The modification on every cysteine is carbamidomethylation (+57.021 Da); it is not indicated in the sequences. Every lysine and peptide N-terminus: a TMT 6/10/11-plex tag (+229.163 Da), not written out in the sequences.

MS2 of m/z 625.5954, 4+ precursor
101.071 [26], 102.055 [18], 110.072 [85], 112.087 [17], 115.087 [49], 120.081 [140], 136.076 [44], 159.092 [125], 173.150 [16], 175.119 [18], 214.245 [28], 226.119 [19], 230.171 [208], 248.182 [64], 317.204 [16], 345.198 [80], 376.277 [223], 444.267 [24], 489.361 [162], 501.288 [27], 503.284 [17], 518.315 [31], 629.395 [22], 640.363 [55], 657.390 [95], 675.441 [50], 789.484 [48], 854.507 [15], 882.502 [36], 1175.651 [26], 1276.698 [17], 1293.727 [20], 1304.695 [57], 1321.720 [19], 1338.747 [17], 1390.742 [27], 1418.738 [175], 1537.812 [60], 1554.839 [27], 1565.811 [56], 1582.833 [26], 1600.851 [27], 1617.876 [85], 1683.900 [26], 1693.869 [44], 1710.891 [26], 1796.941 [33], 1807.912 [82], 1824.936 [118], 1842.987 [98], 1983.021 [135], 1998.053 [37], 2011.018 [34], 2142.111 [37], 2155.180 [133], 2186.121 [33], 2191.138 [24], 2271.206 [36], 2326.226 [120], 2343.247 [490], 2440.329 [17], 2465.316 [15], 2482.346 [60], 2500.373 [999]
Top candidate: DVGRPQPGRENFQNWLK
Probability correct: 0.99
Modifications: only the fixed ones
Theoretical neutral mass: 2498.3548 Da
Protein match: Transgelin-2 (TAGLN2, P37802)
Position in protein: 41-57
Order not shown by the fragments: P5-Q6, P7-E10, N11-F12
Matched peaks:
y1	376.277
intact tag	230.171
b11-17	1418.738
y2	489.361
imm F	120.081
a15	1983.021
y16	2155.180
imm W	159.092
b14	1824.936
y13	1842.987
b4	657.390
y11	1617.876
b14-17	1807.912
b1	345.198
b10-17	1304.695
b12-17	1565.811
b4-17	640.363
y3	675.441
y4	789.484
b13-17	1693.869
b6	882.502
b15	2011.018
a14	1796.941
b3	501.288
a12	1554.839
y11-17	1600.851
b13	1710.891
b12	1582.833
imm Q	101.071
b9-17	1175.651
b2	444.267
a4	629.395
a10	1293.727
PQ internal	226.119
b10	1321.720
imm E	102.055
imm R-17	112.087
a1	317.204
a6	854.507

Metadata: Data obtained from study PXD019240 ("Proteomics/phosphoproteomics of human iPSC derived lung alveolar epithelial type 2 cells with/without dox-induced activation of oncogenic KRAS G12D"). Taxonomy: Homo sapiens. Experimental condition: strain: iPSC line with NKX2-1 GFP and SFTPC tdTomato reporters; material: iPSC-derived alveolar epithelial type 2 cells; genotype: doxycycline-inducible KRAS G12D in AAVS1; extract: whole proteome; tmt mix: doxycycline vs vehicle. The proteins were cleaved with trypsin. Instrument: Q Exactive HF-X. Where isotope peaks gave a fragment's charge, it was converted to its singly charged m/z.